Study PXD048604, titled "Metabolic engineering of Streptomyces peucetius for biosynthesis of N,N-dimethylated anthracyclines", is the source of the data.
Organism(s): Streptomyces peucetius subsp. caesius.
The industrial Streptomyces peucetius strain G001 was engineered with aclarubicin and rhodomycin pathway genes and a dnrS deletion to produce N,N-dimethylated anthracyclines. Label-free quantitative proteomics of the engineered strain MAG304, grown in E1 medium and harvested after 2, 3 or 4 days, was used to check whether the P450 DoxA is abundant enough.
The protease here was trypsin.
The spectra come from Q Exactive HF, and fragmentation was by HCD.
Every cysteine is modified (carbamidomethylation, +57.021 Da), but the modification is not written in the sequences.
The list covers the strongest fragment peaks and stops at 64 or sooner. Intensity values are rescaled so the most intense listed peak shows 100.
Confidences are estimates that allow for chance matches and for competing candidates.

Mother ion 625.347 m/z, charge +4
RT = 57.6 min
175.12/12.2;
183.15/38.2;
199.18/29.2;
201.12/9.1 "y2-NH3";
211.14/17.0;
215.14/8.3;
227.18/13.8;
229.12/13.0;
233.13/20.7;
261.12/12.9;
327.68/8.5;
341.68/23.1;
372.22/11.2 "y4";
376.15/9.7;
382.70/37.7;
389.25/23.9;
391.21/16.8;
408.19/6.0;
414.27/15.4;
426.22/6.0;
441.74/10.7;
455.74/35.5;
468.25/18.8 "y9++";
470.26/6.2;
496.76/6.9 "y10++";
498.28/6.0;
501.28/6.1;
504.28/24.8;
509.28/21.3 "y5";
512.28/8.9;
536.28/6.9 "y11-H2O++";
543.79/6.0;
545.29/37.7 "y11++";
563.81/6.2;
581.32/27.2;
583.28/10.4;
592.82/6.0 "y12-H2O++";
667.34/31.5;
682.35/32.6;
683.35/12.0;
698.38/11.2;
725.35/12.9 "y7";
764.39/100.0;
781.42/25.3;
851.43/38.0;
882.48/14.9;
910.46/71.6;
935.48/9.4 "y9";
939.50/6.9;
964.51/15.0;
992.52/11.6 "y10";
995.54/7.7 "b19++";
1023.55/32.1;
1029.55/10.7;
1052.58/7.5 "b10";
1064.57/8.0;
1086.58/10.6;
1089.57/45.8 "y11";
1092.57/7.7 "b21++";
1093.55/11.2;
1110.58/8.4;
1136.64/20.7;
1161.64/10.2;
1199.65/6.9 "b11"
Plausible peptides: {"IGPTGRPLPYFPIPGPLTDHGPAK": 0.90}
Theoretical neutral mass: 2497.3482 Da
Source protein: ParA family protein (OGH68_07655, A0ABY6IHD8)
Location: 105-128
Residues the ladder does not order: I1-Y10, P12-I13, P16-L17, T18-D19, P22-K24